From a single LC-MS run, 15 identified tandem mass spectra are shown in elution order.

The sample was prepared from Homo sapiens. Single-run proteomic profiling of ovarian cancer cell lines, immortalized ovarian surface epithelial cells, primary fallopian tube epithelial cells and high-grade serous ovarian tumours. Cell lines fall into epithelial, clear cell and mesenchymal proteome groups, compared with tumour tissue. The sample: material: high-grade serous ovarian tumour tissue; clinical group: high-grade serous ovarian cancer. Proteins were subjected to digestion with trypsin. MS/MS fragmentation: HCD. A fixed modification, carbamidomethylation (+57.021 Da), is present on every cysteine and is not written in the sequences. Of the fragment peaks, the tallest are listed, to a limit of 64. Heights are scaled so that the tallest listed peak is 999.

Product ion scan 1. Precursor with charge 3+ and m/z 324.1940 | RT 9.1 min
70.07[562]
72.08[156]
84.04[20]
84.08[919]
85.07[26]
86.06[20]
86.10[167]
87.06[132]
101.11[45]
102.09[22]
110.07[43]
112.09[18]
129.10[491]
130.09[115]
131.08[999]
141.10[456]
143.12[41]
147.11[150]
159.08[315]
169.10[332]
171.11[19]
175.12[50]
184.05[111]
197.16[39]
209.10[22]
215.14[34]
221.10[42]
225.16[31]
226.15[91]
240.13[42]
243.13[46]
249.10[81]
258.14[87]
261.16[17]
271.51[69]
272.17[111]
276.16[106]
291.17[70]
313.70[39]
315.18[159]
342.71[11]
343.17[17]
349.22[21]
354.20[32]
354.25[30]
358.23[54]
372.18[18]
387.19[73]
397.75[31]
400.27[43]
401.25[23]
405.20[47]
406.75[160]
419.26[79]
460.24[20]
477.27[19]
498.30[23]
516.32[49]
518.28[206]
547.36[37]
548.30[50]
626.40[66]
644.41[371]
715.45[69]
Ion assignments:
mz,ion
147.11,y1
291.17,y3
419.26,y4
547.36,y5
644.41,y6
715.45,y7
358.23,y7++
406.75,y8++
271.51,y8+++
159.08,b2
129.10,y1-H2O
130.09,y1-NH3
401.25,y4-H2O
626.40,y6-H2O
313.70,y6-H2O++
397.75,y8-H2O++
131.08,a2
141.10,int AP-CO
169.10,int AP
226.15,int PK
240.13,int APA
354.25,int PKK
498.30,int PKKGS
70.07,P immonium
84.08,K-NH3 immonium
101.11,K immonium
Matches:
* SAPAPKKGSK (confident)
Explained intensity: 72%
Precursor neutral mass: 969.560 Da

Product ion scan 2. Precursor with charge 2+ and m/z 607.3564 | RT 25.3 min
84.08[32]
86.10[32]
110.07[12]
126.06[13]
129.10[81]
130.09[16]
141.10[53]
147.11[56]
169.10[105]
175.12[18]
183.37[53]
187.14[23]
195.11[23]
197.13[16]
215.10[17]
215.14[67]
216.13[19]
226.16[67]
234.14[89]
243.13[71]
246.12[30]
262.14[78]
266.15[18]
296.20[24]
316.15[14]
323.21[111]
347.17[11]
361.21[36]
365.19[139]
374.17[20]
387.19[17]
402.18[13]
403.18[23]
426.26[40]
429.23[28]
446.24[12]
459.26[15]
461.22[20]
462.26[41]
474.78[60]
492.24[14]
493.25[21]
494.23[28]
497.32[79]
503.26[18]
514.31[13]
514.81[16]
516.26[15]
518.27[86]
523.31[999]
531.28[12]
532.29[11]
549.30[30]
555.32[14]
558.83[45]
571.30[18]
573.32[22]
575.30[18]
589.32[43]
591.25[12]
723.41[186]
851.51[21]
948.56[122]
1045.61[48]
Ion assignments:
mz,ion
147.11,y1
497.32,y4
723.41,y6
851.51,y7
426.26,y7++
948.56,y8
474.78,y8++
1045.61,y9
523.31,y9++
558.83,y10++
169.10,b2
266.15,b3
129.10,y1-H2O
130.09,y1-NH3
226.16,y2-H2O
141.10,a2
195.11,int PP
323.21,int PPK
549.30,int PPKPE
84.08,K-NH3 immonium
Matches:
* PAPPKPEPRPK (fairly confident)
Explained intensity: 63%
Precursor neutral mass: 1212.698 Da

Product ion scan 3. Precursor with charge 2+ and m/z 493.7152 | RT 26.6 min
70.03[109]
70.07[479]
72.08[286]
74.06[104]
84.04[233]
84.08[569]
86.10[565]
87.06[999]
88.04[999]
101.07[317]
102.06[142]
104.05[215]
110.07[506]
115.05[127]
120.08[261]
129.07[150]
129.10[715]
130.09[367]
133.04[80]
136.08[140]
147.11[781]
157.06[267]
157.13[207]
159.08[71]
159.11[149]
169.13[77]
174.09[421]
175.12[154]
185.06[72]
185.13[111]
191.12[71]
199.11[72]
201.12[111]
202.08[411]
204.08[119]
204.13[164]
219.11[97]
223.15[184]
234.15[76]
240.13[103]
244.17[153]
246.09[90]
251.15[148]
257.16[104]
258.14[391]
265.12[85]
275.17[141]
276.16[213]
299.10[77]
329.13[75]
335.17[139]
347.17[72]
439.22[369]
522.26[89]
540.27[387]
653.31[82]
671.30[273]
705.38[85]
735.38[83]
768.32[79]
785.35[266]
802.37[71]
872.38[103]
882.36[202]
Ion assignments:
mz,ion
147.11,y1
276.16,y2
439.22,y3
540.27,y4
671.30,y5
785.35,y6
872.38,y7
202.08,b2
129.10,y1-H2O
130.09,y1-NH3
258.14,y2-H2O
522.26,y4-H2O
768.32,y6-NH3
185.06,b2-NH3
299.10,b3-NH3
87.06,a1
174.09,a2
74.06,T immonium
84.04,E-H2O immonium
84.08,K-NH3 immonium
102.06,E immonium
104.05,M immonium
136.08,Y immonium
Matches:
* NSNMTYEK (confident)
Explained intensity: 50%
Precursor neutral mass: 985.416 Da

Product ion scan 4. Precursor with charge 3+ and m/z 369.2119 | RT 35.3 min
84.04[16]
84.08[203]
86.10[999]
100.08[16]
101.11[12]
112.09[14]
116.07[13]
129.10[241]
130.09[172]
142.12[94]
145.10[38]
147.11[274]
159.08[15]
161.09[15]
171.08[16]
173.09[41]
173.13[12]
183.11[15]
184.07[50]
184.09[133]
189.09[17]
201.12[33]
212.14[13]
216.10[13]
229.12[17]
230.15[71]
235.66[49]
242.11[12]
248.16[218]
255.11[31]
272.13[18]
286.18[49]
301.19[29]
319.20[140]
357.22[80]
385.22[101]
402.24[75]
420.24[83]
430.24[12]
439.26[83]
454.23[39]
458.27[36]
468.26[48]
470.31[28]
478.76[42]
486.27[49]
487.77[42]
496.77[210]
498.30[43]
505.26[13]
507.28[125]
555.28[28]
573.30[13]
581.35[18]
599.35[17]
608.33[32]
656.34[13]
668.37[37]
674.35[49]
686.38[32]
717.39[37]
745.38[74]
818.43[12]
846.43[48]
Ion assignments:
mz,ion
147.11,y1
248.16,y2
319.20,y3
420.24,y4
507.28,y5
608.33,y6
439.26,y8++
496.77,y9++
229.12,b2
385.22,b3
498.30,b4
599.35,b5
686.38,b6
129.10,y1-H2O
130.09,y1-NH3
230.15,y2-H2O
116.07,y2-NH3++
301.19,y3-H2O
487.77,y9-H2O++
668.37,b6-H2O
201.12,a2
357.22,a3
470.31,a4
145.10,int TA-CO
161.09,int TS-CO
171.08,int TS-H2O
173.09,int TA
189.09,int TS
272.13,int DR
458.27,int RLTS
486.27,int DRLT
84.08,K-NH3 immonium
86.10,L/I immonium
101.11,K immonium
112.09,R-NH3 immonium
Matches:
* LDRLTSTATK (confident)
Explained intensity: 78%
Precursor neutral mass: 1104.614 Da

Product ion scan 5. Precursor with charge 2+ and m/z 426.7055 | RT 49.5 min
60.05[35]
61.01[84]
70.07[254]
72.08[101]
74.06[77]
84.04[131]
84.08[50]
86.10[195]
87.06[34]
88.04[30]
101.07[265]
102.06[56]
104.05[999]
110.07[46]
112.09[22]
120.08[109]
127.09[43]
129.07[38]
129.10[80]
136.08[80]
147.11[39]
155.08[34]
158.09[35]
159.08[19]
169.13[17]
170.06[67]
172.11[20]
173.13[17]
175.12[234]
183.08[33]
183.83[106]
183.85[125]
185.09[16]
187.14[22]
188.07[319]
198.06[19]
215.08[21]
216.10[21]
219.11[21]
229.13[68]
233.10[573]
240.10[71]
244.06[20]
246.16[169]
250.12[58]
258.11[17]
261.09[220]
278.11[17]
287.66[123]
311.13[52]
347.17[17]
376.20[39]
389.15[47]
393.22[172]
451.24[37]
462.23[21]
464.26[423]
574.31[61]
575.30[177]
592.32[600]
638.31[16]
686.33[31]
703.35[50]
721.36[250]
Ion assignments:
mz,ion
175.12,y1
246.16,y2
393.22,y3
464.26,y4
592.32,y5
721.36,y6
261.09,b2
389.15,b3
158.09,y1-NH3
229.13,y2-NH3
376.20,y3-NH3
575.30,y5-NH3
703.35,y6-H2O
233.10,a2
219.11,int AF
240.10,int EQ-H2O
258.11,int EQ
347.17,int QAF
84.04,E-H2O immonium
101.07,Q immonium
102.06,E immonium
104.05,M immonium
112.09,R-NH3 immonium
120.08,F immonium
Matches:
* MEQAFAR (confident)
Explained intensity: 66%
Precursor neutral mass: 851.396 Da

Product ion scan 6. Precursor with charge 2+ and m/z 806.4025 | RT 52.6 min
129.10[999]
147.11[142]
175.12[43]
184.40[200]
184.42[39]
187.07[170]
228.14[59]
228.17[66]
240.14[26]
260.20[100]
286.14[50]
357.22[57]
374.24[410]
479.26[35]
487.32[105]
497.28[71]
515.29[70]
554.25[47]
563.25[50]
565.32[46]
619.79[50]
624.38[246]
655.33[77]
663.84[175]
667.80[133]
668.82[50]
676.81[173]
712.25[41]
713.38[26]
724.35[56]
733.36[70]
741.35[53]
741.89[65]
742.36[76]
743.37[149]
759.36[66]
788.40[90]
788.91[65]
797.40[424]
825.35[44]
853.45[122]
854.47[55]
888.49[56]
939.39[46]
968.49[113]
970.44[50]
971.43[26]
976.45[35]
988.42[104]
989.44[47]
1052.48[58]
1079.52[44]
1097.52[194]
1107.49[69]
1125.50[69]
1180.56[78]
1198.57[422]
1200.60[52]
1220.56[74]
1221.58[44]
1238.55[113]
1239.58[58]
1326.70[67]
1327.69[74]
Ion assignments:
mz,ion
147.11,y1
260.20,y2
374.24,y3
487.32,y4
624.38,y5
853.45,y7
968.49,y8
1097.52,y9
1198.57,y10
663.84,y11++
713.38,y12++
741.89,y13++
187.07,b2
286.14,b3
515.29,b5
759.36,b7
988.42,b9
1125.50,b10
563.25,b10++
1238.55,b11
619.79,b11++
676.81,b12++
733.36,b13++
129.10,y1-H2O
357.22,y3-NH3
1079.52,y9-H2O
1180.56,y10-H2O
655.33,y11-NH3++
497.28,b5-H2O
741.35,b7-H2O
1107.49,b10-H2O
554.25,b10-H2O++
1220.56,b11-H2O
667.80,b12-H2O++
724.35,b13-H2O++
797.40,precursor-H2O++
228.14,int IN
228.17,int VK
Matches:
* EGVKTEN[+0.9840]NDHINLK (confident)
Explained intensity: 77%
Precursor neutral mass: 1610.790 Da

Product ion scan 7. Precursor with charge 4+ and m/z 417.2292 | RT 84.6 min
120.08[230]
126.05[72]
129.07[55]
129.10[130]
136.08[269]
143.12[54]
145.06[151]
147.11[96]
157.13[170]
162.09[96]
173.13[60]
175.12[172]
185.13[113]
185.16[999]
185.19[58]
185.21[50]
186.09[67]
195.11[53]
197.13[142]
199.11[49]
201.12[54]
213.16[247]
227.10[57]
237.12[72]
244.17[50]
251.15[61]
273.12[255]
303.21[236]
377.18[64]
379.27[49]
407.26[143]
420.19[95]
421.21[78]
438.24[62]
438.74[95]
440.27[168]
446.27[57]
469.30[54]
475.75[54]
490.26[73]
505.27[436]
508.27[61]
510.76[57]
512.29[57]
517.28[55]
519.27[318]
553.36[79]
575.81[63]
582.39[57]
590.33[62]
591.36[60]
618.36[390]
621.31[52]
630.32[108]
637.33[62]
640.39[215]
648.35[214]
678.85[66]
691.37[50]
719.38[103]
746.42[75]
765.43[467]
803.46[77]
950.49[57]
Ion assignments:
mz,ion
147.11,y1
303.21,y2
440.27,y3
553.36,y4
640.39,y5
803.46,y6
517.28,y8++
630.32,y10++
678.85,y11++
213.16,b2
407.26,b4
129.10,y1-H2O
508.27,y8-H2O++
621.31,y10-H2O++
185.16,a2
379.27,a4
421.21,int PPPE
136.08,Y immonium
Matches:
* LVPPPEETYSLHRK (confident)
Explained intensity: 37%
Precursor neutral mass: 1664.888 Da

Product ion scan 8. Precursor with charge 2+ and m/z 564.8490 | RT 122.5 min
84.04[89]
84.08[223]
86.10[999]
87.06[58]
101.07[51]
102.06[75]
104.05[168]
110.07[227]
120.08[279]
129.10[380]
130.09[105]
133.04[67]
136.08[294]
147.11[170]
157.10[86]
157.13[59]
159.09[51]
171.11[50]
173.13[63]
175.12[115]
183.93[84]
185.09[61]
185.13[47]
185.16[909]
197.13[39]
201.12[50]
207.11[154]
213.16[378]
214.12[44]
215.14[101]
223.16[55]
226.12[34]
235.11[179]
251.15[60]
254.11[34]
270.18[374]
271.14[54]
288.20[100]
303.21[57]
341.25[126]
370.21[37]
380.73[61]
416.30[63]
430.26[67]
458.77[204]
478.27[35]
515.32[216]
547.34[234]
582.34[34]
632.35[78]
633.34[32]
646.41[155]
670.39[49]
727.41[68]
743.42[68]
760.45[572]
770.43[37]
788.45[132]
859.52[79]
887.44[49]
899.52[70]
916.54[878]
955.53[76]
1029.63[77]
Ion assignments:
mz,ion
147.11,y1
303.21,y2
416.30,y3
547.34,y4
646.41,y5
760.45,y6
380.73,y6++
859.52,y7
430.26,y7++
916.54,y8
458.77,y8++
1029.63,y9
515.32,y9++
213.16,b2
270.18,b3
129.10,y1-H2O
130.09,y1-NH3
743.42,y6-NH3
899.52,y8-NH3
185.16,a2
157.10,int GV
171.11,int LG
214.12,int VN
271.14,int GVN
370.21,int GVNV
84.08,K-NH3 immonium
86.10,L/I immonium
87.06,N immonium
104.05,M immonium
Matches:
* VLGVNVMLRK (confident)
Explained intensity: 69%
Precursor neutral mass: 1127.683 Da

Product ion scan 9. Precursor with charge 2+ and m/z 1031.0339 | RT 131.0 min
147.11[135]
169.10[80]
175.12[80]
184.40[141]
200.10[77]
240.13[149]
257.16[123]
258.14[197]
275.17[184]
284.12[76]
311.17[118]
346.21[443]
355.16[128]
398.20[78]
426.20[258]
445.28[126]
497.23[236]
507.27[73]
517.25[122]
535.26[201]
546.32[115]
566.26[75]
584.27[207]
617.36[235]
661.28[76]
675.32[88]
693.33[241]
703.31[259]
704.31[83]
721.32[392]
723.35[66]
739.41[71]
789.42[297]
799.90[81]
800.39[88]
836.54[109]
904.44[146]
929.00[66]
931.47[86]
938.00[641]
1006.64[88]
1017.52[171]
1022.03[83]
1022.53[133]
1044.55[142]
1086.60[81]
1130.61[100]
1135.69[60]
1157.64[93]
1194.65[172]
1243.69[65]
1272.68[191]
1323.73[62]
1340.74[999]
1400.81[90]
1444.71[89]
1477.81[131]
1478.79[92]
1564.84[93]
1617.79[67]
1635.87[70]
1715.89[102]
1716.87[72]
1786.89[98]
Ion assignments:
mz,ion
147.11,y1
275.17,y2
346.21,y3
445.28,y4
546.32,y5
617.36,y6
789.42,y8
904.44,y9
1017.52,y10
1130.61,y11
1243.69,y12
1340.74,y13
1477.81,y14
739.41,y14++
1564.84,y15
1635.87,y16
938.00,y19++
284.12,b3
355.16,b4
426.20,b5
497.23,b6
584.27,b7
721.32,b8
931.47,b10
1044.55,b11
1157.64,b12
1444.71,b15
1786.89,b19
257.16,y2-H2O
258.14,y2-NH3
1323.73,y13-NH3
929.00,y19-H2O++
566.26,b7-H2O
703.31,b8-H2O
799.90,b17-H2O++
800.39,b17-NH3++
398.20,a5
693.33,a8
1022.03,precursor-H2O++
1022.53,precursor-NH3++
169.10,int PA
200.10,int AQ
240.13,int PAA
311.17,int PAAA
535.26,int PAAASH
Matches:
* ADPAAASHPLLLN[+0.9840]GDATVAQK (confident)
Explained intensity: 81%
Precursor neutral mass: 2060.053 Da

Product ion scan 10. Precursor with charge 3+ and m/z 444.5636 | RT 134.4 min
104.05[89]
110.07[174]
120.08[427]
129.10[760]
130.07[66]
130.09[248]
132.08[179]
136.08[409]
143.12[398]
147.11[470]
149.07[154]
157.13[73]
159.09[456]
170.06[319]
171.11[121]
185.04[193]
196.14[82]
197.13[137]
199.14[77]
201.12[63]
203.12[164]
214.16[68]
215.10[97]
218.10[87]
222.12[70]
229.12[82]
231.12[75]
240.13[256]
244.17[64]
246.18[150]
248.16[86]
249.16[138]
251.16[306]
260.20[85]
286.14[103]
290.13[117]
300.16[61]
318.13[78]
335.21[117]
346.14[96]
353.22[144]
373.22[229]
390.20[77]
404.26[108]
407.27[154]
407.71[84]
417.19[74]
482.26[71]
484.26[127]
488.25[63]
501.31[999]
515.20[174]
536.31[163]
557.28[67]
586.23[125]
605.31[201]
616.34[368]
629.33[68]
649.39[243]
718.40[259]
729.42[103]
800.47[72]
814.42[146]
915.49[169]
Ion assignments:
mz,ion
147.11,y1
404.26,y3
501.31,y4
251.16,y4++
616.34,y5
729.42,y6
800.47,y7
915.49,y8
318.13,b2
129.10,y1-H2O
130.09,y1-NH3
290.13,a2
286.14,int VDA
300.16,int DAI
346.14,int MVD
104.05,M immonium
159.09,W immonium
Matches:
* WMVDAIDPTRK (confident)
Explained intensity: 40%
Precursor neutral mass: 1330.669 Da

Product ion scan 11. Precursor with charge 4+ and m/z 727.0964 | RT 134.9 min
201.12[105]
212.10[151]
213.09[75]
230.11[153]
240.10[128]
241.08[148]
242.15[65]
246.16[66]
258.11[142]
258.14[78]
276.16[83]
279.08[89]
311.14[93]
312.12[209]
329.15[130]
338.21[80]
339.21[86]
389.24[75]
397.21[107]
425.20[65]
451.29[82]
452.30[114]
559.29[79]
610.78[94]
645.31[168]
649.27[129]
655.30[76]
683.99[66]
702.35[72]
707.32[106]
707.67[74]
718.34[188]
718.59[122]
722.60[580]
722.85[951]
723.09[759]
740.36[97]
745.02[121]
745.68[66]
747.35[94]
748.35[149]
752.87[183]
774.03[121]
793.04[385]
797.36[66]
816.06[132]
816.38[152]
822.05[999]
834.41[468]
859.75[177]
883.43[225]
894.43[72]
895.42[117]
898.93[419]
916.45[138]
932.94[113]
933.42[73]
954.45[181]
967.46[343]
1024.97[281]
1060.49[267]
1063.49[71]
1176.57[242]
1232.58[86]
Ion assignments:
mz,ion
559.29,y5
747.35,y7
894.43,y8
1176.57,y11
702.35,y13++
752.87,y14++
834.41,y15++
898.93,y16++
967.46,y17++
645.31,y17+++
1024.97,y18++
1060.49,y19++
707.32,y19+++
745.02,y20+++
774.03,y21+++
793.04,y22+++
1232.58,y23++
822.05,y23+++
859.75,y24+++
883.43,y25+++
258.11,b2
329.15,b3
240.10,b2-H2O
241.08,b2-NH3
311.14,b3-H2O
312.12,b3-NH3
425.20,b4-NH3
655.30,b7-H2O
954.45,b10-H2O
610.78,b12-H2O++
230.11,a2
722.60,precursor-H2O++++
722.85,precursor-NH3++++
201.12,int LS
212.10,int PN
258.14,int LSG
723.09,precursor-NH3++++ M+1
Matches:
* QEALSGSLADHEYTARPNAFGMAQANR (confident)
Explained intensity: 77%
Precursor neutral mass: 2904.356 Da

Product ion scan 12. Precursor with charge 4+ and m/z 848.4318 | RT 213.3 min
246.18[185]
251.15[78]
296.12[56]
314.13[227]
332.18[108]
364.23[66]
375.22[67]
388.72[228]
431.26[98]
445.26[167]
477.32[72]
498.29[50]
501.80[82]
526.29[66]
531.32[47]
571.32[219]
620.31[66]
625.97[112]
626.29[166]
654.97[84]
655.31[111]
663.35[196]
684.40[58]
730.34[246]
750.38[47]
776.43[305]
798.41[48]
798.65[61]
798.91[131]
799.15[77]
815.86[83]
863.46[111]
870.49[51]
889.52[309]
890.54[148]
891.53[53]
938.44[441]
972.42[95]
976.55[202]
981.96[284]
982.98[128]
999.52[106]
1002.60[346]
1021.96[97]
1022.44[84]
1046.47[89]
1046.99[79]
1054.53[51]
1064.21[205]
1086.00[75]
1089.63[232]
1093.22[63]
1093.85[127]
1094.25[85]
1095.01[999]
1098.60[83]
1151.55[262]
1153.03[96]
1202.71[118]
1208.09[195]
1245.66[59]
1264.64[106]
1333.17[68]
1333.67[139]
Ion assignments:
mz,ion
246.18,y2
375.22,y3
620.31,y10++
938.44,y16++
625.97,y16+++
981.96,y17++
654.97,y17+++
1046.47,y18++
1095.01,y19++
730.34,y19+++
1151.55,y20++
1208.09,y21++
1264.64,y22++
1333.17,y23++
1064.21,y28+++
798.41,y28++++
1093.22,y29+++
863.46,b8
976.55,b9
1089.63,b10
1202.71,b11
1086.00,y19-H2O++
251.15,int LH
296.12,int PDT-H2O
314.13,int PDT
364.23,int LHL
477.32,int LHLI
526.29,int PDTVL
663.35,int PDTVLH
655.31,y17+++ M+1
798.65,y28++++ M+1
798.91,y28++++ M+2
799.15,y28++++ M+3
1333.67,y23++ M+1
Matches:
* ISPDTVLHLILPESPGSHEESREYSLEEVK (fairly confident)
Explained intensity: 60%
Precursor neutral mass: 3389.698 Da

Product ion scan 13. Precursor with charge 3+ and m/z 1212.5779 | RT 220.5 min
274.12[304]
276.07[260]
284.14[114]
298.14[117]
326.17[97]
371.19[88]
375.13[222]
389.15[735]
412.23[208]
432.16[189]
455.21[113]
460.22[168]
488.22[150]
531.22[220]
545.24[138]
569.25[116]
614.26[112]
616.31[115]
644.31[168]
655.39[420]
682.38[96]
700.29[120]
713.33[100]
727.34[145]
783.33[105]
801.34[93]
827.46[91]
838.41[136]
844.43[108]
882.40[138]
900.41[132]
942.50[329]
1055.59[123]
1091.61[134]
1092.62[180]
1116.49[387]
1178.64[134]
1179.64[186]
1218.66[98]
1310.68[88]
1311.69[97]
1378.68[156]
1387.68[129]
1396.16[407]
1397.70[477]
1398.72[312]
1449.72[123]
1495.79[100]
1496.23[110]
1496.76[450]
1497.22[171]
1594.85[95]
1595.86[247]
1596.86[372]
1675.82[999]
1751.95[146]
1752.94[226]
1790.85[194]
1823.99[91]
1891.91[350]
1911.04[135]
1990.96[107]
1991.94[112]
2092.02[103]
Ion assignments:
mz,ion
655.39,y5
942.50,y8
1055.59,y9
1218.66,y10
1378.68,y11
1449.72,y12
1675.82,y14
838.41,y14++
1790.85,y15
1891.91,y16
1990.96,y17
2092.02,y18
1396.16,y24++
1496.23,y26++
274.12,b2
389.15,b3
488.22,b4
545.24,b5
644.31,b6
844.43,b8
713.33,b7-H2O
460.22,a4
616.31,a6
276.07,int CD
284.14,int PW
298.14,int PEA
326.17,int PLD
371.19,int DVGV
375.13,int CDV
412.23,int PWK
432.16,int CDVG
455.21,int PLDE
Matches:
* ICDVGVSLPLDENMTVTDPEACYIGTEPWKPK at M+1 (fairly confident)
Explained intensity: 56%
Precursor neutral mass: 3634.712 Da (M+1 peak)

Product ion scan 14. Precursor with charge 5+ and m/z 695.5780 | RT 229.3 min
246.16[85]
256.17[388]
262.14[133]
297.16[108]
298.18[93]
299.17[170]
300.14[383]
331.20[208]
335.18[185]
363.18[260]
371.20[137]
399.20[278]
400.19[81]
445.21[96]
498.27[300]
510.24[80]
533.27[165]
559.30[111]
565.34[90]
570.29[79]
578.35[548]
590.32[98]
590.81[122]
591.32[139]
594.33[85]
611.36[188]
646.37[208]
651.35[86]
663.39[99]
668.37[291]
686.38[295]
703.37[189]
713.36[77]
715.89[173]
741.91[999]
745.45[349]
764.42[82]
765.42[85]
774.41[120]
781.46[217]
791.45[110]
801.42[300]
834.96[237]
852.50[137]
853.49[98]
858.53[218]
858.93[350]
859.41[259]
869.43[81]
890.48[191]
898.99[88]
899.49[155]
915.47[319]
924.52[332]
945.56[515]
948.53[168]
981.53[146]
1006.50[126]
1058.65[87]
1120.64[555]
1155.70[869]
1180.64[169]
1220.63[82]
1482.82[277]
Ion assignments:
mz,ion
565.34,y5
924.52,y8
1120.64,y10
1482.82,y14
741.91,y14++
791.45,y15++
834.96,y16++
898.99,y17++
948.53,y18++
765.42,y22+++
299.17,b3
498.27,b5
611.36,b6
668.37,b7
781.46,b8
852.50,b9
981.53,b10
1180.64,b12
890.48,y17-NH3++
594.33,b6-NH3
651.35,b7-NH3
297.16,int AQP
300.14,int PMA
363.18,int PGAH
399.20,int PMAV
400.19,int AEAQ
559.30,int PGAHPV
899.49,y17++ M+1
Matches:
* AQVQALGLAEAQPMAVVQSVPGAHPVPVYAFSIK (fairly confident)
Explained intensity: 46%
Precursor neutral mass: 3472.854 Da

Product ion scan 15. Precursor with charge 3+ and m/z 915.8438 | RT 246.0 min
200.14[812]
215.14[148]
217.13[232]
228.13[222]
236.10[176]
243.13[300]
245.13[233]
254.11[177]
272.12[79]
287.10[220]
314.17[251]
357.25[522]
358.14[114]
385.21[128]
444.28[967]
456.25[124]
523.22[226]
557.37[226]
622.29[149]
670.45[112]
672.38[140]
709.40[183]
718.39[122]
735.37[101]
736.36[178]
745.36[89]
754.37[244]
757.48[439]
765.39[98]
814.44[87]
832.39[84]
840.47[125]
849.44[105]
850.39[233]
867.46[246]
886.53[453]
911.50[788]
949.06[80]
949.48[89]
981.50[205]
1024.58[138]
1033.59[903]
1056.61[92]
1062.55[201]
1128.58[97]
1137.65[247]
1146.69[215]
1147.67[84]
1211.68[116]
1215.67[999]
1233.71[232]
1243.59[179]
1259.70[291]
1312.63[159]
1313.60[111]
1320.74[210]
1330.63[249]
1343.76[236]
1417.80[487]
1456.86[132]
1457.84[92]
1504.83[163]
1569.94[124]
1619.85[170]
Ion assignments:
mz,ion
718.39,y6
1215.67,y11
1343.76,y12
672.38,y12++
1456.86,y13
1569.94,y14
949.06,y17++
1137.65,y20++
1259.70,y22++
228.13,b2
832.39,b7-NH3
200.14,a2
523.22,int PFYD
622.29,int PFYDV
735.37,int PFYDVL
Matches:
* NLPFYDVLDVLIKPTSLVQSSIQR (fairly confident)
Explained intensity: 26%
Precursor neutral mass: 2744.510 Da